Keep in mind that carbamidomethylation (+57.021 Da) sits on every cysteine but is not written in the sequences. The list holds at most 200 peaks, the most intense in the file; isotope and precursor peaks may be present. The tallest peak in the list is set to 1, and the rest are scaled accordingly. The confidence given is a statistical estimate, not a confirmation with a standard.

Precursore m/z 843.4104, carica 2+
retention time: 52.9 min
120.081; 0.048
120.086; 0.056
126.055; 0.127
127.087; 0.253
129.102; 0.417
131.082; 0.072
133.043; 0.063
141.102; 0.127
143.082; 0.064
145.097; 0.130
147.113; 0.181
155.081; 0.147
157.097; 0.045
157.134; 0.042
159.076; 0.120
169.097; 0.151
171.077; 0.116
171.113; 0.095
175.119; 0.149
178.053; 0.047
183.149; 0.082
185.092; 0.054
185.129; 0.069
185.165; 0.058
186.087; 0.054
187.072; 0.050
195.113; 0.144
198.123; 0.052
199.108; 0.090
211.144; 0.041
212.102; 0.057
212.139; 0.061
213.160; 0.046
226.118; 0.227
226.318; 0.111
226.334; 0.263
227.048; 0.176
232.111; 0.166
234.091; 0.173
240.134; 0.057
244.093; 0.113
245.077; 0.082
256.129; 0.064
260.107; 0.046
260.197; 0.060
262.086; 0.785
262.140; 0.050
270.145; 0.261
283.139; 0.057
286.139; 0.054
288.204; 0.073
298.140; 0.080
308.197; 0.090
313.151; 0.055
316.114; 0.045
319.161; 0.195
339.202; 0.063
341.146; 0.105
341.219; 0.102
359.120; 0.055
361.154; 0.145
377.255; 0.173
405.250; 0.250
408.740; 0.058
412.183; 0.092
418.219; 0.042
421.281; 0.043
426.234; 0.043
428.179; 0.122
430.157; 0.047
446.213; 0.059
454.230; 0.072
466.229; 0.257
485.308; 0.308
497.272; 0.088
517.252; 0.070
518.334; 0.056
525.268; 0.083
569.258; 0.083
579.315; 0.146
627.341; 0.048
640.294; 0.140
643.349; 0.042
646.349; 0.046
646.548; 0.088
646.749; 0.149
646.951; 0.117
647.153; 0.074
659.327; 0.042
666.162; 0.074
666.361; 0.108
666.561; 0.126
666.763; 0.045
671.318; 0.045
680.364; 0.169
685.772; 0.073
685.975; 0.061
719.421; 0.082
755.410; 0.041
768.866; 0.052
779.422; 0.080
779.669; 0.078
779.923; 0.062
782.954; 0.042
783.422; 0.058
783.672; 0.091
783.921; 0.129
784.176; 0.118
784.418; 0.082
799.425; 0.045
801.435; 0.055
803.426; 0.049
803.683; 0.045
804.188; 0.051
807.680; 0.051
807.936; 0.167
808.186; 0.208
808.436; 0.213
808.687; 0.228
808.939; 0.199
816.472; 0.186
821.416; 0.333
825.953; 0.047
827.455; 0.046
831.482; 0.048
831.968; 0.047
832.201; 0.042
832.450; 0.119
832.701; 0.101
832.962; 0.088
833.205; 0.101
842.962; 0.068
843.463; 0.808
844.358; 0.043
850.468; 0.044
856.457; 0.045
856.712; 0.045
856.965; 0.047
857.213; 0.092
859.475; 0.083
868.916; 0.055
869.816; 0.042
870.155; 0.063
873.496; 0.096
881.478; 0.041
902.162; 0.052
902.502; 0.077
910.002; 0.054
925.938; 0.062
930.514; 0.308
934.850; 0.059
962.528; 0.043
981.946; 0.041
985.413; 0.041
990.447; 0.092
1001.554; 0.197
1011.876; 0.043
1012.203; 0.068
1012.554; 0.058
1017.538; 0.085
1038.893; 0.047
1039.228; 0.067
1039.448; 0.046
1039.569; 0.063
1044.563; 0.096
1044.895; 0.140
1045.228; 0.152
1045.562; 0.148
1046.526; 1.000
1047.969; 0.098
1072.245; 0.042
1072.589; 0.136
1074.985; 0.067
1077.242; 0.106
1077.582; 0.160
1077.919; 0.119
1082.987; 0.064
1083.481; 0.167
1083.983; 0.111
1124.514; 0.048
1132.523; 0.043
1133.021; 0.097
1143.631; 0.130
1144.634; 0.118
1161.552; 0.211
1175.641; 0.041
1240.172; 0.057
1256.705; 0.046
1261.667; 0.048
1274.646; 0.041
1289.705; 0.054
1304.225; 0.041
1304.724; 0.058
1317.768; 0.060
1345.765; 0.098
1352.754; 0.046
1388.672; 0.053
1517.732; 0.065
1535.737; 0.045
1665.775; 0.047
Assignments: 175.119: y1 +R; 288.204: y2 +I; 821.416: y7; 1046.526: y9 +PQ; 1161.552: y10 +D; 1274.646: y11 +I; 1388.672: y12 +N; 1517.732: y13 +E; 169.097: b2 +AP; 298.140: b3 +E; 412.183: b4 +N; 525.268: b5 +I; 640.294: b6 +D; 141.102: a2; 270.145: a3; 497.272: a5; 283.139: internal QPG; 341.146: internal PEN; 454.230: internal PENI; 569.258: internal PENID
Best hit: APENIDPQPGSYEIR (prob. 99%)
Modified residues: none
Molecular formula: C73H112N20O26
Calculated monoisotopic mass: 1684.8057 Da
Intensity explained: 15%
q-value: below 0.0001
Residues whose order the peaks leave open: A1-P2, P7-Q8, P9-E13
Further peaks fit a co-eluting peptide: TCVADENAENCDKSIHTLFGDK (3+, m/z 842.04): 147.113: y1; 262.086: b2; 262.140: y2; 319.161: y3; 361.154: b3; 466.229: y4; 579.315: y5; 680.364: y6; 1017.538: y9

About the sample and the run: This one is from Rattus norvegicus. Sample details: strain: Brown Norway; material: visual cortex. Enzymatic digestion was performed using trypsin. MS/MS acquired on Orbitrap Exploris 480.